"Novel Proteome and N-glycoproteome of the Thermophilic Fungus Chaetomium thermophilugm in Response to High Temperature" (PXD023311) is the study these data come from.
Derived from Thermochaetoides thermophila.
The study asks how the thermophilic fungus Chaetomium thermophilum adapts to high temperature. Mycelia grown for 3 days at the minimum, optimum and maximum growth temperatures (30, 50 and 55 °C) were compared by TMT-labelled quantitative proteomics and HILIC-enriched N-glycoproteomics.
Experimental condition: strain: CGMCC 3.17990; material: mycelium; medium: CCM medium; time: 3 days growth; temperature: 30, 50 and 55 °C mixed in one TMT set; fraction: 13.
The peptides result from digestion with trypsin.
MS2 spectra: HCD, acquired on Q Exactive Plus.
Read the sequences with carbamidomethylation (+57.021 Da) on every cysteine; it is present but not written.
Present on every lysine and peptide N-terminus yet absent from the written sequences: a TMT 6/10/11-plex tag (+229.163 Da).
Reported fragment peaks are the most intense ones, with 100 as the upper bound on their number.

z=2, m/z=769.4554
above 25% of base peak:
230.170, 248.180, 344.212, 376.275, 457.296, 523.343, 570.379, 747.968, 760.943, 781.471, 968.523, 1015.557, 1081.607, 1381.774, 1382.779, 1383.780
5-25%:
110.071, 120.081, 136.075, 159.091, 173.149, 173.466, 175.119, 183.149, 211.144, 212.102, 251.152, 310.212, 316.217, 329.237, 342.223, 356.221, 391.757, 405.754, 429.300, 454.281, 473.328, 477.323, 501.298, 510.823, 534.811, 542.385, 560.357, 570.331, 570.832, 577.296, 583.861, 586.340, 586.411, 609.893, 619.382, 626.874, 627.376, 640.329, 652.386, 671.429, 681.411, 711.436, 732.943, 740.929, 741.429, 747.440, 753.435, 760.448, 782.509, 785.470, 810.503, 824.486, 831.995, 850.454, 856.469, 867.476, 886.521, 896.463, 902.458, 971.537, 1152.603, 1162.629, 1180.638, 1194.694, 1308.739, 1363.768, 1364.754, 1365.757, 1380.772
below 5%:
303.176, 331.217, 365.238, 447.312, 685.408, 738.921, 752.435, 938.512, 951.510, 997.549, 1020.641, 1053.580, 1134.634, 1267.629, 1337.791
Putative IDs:
1. NLLTNTEFK, probability 0.99
Modified residues: only the fixed ones
Error: +2.9 ppm
Intensity explained: 47%
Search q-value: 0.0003
Source protein: Monooxygenase-like protein (CTHT_0060950, G0SF64)
Location: 141-149
Stretches of unproven order: none
Identified fragments:
- 376.275: y1+
- 523.343: y2+
- 652.386: y3+
- 753.435: y4+
- 867.476: y5+
- 968.523: y6+
- 1081.607: y7+
- 1194.694: y8+
- 344.212: b1+
- 457.296: b2+
- 570.379: b3+
- 671.429: b4+
- 785.470: b5+
- 886.521: b6+
- 1015.557: b7+
- 1162.629: b8+
- 850.454: y5-NH3+
- 997.549: b7-H2O+
- 316.217: a1+
- 429.300: a2+
- 542.385: a3+
- 1134.634: a8+
- 760.448: p-H2O++
- 760.943: p-NH3++
- 120.081: imm F
- 230.170: cleaved tag